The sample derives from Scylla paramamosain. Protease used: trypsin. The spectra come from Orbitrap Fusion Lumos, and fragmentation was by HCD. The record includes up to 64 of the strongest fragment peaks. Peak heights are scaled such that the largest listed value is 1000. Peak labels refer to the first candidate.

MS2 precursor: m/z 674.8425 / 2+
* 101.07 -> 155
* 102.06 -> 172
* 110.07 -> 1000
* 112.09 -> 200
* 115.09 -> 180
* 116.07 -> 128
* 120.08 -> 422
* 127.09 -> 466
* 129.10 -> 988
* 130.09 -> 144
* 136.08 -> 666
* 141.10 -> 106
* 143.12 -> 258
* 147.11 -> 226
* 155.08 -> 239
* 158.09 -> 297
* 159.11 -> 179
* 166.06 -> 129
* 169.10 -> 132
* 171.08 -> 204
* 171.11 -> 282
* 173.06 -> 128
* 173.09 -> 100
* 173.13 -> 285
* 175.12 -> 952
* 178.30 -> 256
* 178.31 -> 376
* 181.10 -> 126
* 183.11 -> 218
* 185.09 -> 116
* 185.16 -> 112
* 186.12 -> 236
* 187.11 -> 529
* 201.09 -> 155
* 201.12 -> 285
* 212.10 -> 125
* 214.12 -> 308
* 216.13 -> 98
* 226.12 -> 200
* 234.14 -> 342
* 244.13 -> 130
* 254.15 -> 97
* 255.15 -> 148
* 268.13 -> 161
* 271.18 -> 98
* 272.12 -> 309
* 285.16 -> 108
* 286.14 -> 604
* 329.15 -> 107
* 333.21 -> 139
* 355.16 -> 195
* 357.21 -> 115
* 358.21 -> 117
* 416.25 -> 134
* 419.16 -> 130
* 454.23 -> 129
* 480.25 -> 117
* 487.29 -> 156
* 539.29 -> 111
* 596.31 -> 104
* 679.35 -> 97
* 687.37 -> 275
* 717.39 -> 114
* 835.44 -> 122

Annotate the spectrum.
102.06: immonium E; 129.10: y1-H2O+; 130.09: y1-NH3+; 143.12: a2+; 147.11: y1+; 171.11: b2+; 216.13: y2-H2O+; 234.14: y2+; 268.13: b3-H2O+; 286.14: b3+; 333.21: y3+; 416.25: y4-CH4SO+; 480.25: y4+; 487.29: y5-CH4SO+; 687.37: y7-CH4SO+

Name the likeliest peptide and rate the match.
IGDVNVAEAM(ox)VSK
Conf.: 0.99
Next best: none

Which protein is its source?
Staphylococcal nuclease domain-containing protein 1 (O3P69_016033, A0AAW0TAN0), residues 427 to 439.

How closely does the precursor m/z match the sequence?
Calc. m/z 674.8425, error 0.0 ppm.

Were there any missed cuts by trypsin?
Zero.